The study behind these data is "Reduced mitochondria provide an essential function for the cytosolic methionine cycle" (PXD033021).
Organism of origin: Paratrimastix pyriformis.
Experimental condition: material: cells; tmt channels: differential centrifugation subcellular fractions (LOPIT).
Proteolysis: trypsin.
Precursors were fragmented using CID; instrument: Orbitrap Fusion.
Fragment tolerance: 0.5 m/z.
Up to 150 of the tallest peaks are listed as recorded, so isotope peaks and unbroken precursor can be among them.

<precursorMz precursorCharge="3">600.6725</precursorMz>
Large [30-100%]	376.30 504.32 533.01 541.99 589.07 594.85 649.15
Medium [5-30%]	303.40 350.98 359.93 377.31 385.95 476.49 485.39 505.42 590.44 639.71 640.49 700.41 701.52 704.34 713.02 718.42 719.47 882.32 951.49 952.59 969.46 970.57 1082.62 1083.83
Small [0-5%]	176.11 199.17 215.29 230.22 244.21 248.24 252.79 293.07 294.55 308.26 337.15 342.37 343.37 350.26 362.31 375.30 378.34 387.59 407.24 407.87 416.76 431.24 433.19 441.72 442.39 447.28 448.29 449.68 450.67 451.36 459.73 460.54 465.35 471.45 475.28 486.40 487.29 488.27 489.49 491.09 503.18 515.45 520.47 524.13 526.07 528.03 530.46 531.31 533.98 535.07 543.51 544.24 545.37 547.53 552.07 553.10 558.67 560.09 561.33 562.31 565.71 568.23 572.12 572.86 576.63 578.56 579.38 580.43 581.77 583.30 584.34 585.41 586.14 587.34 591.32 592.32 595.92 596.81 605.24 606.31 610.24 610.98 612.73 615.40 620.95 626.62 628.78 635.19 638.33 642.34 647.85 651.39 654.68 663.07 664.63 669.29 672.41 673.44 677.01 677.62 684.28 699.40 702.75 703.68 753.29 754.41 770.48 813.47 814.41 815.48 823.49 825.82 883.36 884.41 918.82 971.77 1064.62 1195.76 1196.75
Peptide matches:
1) [TMT6plex]-SC[Carbamidomethyl]IYESLLTQK[TMT6plex], high
Mods: a TMT 6/10/11-plex tag on the N-terminus, carbamidomethylation on C2 and a TMT 6/10/11-plex tag on K11
Chemical formula: C74[13C]8H136N16[15N]2O24S
Monoisotopic mass: 1798.9905 Da
Precursor error: +2.9 ppm
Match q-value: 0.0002
Protein: histidine kinase (PAPYR_4923, A0ABQ8UNP8)
Location: 982-992
Taxon: Paratrimastix pyriformis
Precursor neutral mass: 1798.996 Da
Order not shown by the fragments: S1-I3
Interpreted peaks:
| m/z | ion |
|---|---|
| 303.40 | y3^2 |
| 359.93 | y4^2 |
| 376.30 | y1 |
| 377.31 | y1 isotope |
| 441.72 | b5^2 |
| 476.49 | b6-H2O^2 |
| 485.39 | b6^2 |
| 487.29 | y2-NH3 |
| 488.27 | y2-NH3 isotope |
| 504.32 | y2 |
| 505.42 | y2 isotope |
| 533.01 | b7-H2O^2 |
| 541.99 | b7^2 |
| 587.34 | y3-H2O |
| 590.44 | b3 |
| 591.32 | b3 isotope |
| 594.85 | prec-H2O^3 |
| 639.71 | b9-H2O^2 |
| 649.15 | b9^2 |
| 700.41 | y4-H2O |
| 704.34 | b10-H2O^2 or b10-NH3^2 |
| 713.02 | b10^2 |
| 718.42 | y4 |
| 719.47 | y4 isotope |
| 753.29 | b4 |
| 754.41 | b4 isotope |
| 882.32 | b5 |
| 883.36 | b5 isotope |
| 951.49 | b6-H2O |
| 969.46 | b6 |
| 970.57 | b6 isotope |
| 1082.62 | b7 |
| 1195.76 | b8 |
| 1196.75 | b8 isotope |